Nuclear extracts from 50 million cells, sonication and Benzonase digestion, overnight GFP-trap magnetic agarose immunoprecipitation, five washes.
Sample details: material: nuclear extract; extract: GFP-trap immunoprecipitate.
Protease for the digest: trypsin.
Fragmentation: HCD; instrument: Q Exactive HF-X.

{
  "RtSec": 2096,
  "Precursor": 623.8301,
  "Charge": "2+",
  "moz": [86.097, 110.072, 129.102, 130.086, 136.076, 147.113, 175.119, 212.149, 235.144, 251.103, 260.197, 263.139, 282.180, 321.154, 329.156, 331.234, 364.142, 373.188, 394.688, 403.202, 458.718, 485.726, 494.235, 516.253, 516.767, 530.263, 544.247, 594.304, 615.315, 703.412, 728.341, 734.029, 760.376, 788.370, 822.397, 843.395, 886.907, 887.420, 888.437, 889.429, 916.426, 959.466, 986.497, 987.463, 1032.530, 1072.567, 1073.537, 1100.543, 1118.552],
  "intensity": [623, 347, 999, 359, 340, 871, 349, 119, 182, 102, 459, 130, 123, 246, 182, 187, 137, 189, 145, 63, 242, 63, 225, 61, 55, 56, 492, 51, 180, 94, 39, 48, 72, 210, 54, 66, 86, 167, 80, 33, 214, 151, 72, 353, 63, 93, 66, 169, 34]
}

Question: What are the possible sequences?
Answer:
#1 RGDSQPFQALK, probability 99%

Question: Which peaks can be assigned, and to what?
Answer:
ion	m/z
y1-H2O	129.10
y1	147.11
L/I immonium	86.10
b5	544.25
y2	260.20
y1-NH3	130.09
b9	987.46
b6++	321.15
b8++	458.72
b9++	494.24
b8	916.43
b7	788.37
internal-QPF	373.19
y3	331.23
b3	329.16
parent-NH3++	615.32
b10	1100.54
a9	959.47
b7++	394.69
y6	703.41
a8	888.44
a7	760.38
b9-NH3++	485.73
a5	516.25

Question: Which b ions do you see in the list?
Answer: b3, b5, b6, b7, b8, b9 and b10.